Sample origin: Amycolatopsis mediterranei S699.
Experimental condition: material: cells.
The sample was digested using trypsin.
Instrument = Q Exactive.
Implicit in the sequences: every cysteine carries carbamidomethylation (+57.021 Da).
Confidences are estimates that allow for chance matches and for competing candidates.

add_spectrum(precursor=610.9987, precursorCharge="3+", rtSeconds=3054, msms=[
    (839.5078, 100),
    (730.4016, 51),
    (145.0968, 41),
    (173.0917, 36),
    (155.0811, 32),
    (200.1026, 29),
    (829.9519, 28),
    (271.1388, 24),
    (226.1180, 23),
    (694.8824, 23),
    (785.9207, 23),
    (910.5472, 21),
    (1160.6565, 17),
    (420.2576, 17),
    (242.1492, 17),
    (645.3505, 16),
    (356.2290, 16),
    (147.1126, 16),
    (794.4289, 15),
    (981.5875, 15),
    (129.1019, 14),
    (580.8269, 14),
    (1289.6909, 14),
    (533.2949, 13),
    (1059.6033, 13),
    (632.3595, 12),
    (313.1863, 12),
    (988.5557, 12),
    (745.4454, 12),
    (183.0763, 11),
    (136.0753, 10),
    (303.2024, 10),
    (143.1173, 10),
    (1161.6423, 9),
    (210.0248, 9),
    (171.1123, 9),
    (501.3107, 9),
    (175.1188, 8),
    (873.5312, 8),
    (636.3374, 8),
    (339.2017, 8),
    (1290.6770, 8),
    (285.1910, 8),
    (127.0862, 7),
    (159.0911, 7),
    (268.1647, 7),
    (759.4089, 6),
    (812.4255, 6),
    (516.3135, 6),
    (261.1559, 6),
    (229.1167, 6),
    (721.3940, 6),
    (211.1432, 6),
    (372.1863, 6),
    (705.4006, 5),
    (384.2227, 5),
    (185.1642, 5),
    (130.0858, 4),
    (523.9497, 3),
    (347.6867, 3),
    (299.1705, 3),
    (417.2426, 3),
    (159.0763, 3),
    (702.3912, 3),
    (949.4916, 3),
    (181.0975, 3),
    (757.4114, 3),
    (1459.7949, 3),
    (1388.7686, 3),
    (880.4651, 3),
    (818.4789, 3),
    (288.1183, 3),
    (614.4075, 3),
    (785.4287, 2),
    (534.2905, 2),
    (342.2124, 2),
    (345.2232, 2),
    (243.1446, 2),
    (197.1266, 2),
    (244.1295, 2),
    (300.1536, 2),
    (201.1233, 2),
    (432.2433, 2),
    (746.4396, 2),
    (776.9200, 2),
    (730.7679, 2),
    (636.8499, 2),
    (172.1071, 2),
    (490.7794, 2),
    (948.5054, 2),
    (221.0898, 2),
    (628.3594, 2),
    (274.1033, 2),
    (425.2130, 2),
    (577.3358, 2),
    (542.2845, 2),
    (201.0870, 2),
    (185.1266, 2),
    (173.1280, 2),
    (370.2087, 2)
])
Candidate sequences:
  ATAQAVETADKLVTEGVK 0.99
Modified residues: none
Molecular formula: C78H135N21O29
Monoisotopic mass: 1829.9735 Da
Error: +0.4 ppm
Cleavages seen: 16 of 17
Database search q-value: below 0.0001
Organism: Amycolatopsis mediterranei
Stretches of unproven order: G16-V17
Fragment assignments: y1 = 147.1126, y3 = 303.2024, y4 = 432.2433, y5 = 533.2949, y6 = 632.3595, y7 = 745.4454, y8 = 873.5312, y9 = 988.5557, y10 = 1059.6033, y11 = 1160.6565, y11^2+ = 580.8269, y12 = 1289.6909, y12^2+ = 645.3505, y13 = 1388.7686, y13^2+ = 694.8824, y14 = 1459.7949, y14^2+ = 730.4016, y15^2+ = 794.4289, y16^2+ = 829.9519, y17^2+ = 880.4651, b2 = 173.0917, b3 = 244.1295, b4 = 372.1863, b6 = 542.2845, y1-H2O = 129.1019, y1-NH3 = 130.0858, y3-H2O = 285.1910, y12-H2O^2+ = 636.3374, y14-H2O^2+ = 721.3940, y15-H2O^2+ = 785.4287, y15-NH3^2+ = 785.9207, b2-H2O = 155.0811, b3-H2O = 226.1180, b5-H2O = 425.2130, a2 = 145.0968, int(AV-CO) = 143.1173, int(AV) = 171.1123, int(AQ-CO) = 172.1071, int(VT-CO) = 173.1280, int(AQ) = 200.1026, int(VT) = 201.1233, int(VE) = 229.1167, int(AQA) = 271.1388, int(TAD) = 288.1183, int(QAV) = 299.1705, int(AVE) = 300.1536, int(AQAV) = 370.2087